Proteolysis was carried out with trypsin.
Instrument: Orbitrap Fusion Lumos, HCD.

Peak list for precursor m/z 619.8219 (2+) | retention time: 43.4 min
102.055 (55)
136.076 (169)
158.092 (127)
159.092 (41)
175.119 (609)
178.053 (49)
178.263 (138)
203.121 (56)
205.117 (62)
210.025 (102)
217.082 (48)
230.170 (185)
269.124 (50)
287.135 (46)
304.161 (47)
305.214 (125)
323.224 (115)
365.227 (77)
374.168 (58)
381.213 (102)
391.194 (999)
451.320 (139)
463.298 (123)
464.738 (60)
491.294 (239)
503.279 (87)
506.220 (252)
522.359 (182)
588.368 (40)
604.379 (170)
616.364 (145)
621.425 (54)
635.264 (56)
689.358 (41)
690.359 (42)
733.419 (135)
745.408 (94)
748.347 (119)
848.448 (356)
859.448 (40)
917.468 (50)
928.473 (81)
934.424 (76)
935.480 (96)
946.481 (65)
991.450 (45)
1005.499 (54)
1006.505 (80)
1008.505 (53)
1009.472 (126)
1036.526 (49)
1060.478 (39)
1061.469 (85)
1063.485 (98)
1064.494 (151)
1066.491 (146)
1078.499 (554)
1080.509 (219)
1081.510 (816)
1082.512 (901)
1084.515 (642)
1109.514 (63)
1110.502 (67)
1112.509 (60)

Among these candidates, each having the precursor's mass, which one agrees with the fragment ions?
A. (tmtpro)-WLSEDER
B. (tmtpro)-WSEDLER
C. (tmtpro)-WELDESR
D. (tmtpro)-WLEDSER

Answer: D
Number of matched b and y ions: 7 for A, 5 for B, 7 for C and 11 for D.

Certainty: confident
Peak assignments:
m/z 175.12: y1
m/z 304.16: y2
m/z 391.19: y3
m/z 506.22: y4
m/z 635.26: y5
m/z 748.35: y6
m/z 491.29: b1
m/z 604.38: b2
m/z 733.42: b3
m/z 848.45: b4
m/z 935.48: b5
m/z 158.09: y1-NH3
m/z 287.14: y2-NH3
m/z 374.17: y3-NH3
m/z 917.47: b5-H2O
m/z 463.30: a1
m/z 102.06: immonium E
m/z 159.09: immonium W
m/z 305.21: cleaved tag